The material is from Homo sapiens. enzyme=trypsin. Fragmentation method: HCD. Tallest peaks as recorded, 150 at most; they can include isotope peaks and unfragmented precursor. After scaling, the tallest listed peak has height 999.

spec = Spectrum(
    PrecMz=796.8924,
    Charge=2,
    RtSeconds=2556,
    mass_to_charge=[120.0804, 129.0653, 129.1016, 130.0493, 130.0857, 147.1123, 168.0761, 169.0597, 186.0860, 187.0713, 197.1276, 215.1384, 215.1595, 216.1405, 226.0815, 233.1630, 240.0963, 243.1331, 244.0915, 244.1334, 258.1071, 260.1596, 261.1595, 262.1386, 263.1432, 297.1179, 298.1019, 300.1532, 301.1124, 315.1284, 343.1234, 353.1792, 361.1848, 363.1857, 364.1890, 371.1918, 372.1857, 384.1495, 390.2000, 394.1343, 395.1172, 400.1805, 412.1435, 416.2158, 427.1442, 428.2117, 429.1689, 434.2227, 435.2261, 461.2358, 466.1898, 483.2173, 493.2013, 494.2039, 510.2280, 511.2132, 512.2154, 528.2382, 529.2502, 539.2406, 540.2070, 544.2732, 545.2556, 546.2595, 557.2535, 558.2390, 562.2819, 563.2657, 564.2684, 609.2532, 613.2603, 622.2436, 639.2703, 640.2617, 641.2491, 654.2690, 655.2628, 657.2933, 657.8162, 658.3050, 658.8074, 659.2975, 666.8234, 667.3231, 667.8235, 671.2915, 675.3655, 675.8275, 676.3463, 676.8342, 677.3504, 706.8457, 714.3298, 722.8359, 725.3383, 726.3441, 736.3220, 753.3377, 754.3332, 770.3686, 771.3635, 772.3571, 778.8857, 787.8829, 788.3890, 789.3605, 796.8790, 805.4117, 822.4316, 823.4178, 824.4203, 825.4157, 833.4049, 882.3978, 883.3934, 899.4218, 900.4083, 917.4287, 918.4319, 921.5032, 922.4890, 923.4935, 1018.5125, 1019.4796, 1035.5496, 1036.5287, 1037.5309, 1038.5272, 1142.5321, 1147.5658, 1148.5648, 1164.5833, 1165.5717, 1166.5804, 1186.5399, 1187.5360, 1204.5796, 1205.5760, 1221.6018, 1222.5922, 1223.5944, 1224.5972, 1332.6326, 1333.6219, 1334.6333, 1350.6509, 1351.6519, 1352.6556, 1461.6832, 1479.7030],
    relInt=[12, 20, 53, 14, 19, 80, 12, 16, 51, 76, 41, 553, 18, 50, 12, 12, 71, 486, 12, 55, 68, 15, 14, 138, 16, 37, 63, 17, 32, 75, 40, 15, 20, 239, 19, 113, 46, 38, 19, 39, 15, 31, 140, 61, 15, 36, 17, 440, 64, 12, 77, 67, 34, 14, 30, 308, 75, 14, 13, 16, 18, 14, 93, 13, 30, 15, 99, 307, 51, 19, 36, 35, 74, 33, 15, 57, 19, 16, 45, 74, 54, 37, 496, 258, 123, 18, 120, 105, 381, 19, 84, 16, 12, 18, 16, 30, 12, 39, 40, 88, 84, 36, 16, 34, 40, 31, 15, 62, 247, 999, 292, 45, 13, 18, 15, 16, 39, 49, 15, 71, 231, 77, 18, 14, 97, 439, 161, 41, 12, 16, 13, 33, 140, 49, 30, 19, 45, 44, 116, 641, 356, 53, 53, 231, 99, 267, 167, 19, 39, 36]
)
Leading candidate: LEQGENVFLQ[+0.9840]ATDK, confident
Mass error: -1.7 ppm
Bonds covered: 13 of 13
Source protein: Complement C1q subcomponent subunit B (C1QB, P02746)
Position in protein: 216-229
Marked peaks: Imm-F at 120.0804, y1-H2O at 129.1016, y1-NH3 at 130.0857, y1 at 147.1123, internal GE-H2O at 169.0597, internal QG at 186.0860, internal GE at 187.0713, a2 at 215.1384, a2 M+1 at 216.1405, internal EN-H2O at 226.0815, internal FL-CO at 233.1630, internal EQ-H2O at 240.0963, b2 at 243.1331, internal EN at 244.0915, internal EQ at 258.1071, internal FL at 261.1595, y2 at 262.1386, y2 M+1 at 263.1432, internal EQG-H2O at 297.1179, internal GEN at 301.1124, internal EQG at 315.1284, b3-H2O at 353.1792, internal NVF at 361.1848, y3 at 363.1857, y3 M+1 at 364.1890, b3 at 371.1918, internal FLQ[+0.9840] at 390.2000, internal GENV at 400.1805, y4-H2O at 416.2158, b4 at 428.2117, internal QGEN at 429.1689, y4 at 434.2227, y4 M+1 at 435.2261, internal FLQ[+0.9840]A at 461.2358, b5-H2O at 539.2406, y5-H2O at 545.2556, y5-H2O M+1 at 546.2595, b5 at 557.2535, y5 at 563.2657, y5 M+1 at 564.2684, b6-NH3 at 654.2690, y12-H2O++ at 666.8234, y12-H2O++ M+1 at 667.3231, y12-H2O++ M+2 at 667.8235, b6 at 671.2915, y12++ at 675.8275, y6 at 676.3463, y6 M+1 at 677.3504, b7-NH3 at 753.3377, b7 at 770.3686, precursor-H2O++ at 787.8829, precursor-H2O++ M+1 at 788.3890, y7-H2O at 805.4117, y7 at 823.4178, y7 M+1 at 824.4203, b8-H2O at 899.4218, b8-NH3 at 900.4083, b8 at 917.4287, b8 M+1 at 918.4319, y8 at 922.4890, y8 M+1 at 923.4935, y9-H2O at 1018.5125, y9 at 1036.5287, y9 M+1 at 1037.5309, y9 M+2 at 1038.5272, b10-NH3 at 1142.5321, y10-H2O at 1147.5658, y10-H2O M+1 at 1148.5648, y10 at 1165.5717, y10 M+1 at 1166.5804, y11-H2O at 1204.5796, y11-H2O M+1 at 1205.5760, y11 at 1222.5922, y11 M+1 at 1223.5944, y11 M+2 at 1224.5972, y12-H2O at 1332.6326, y12-NH3 at 1333.6219, y12-NH3 M+1 at 1334.6333, y12 at 1350.6509, y12 M+1 at 1351.6519, y12 M+2 at 1352.6556, y13-H2O at 1461.6832, y13 at 1479.7030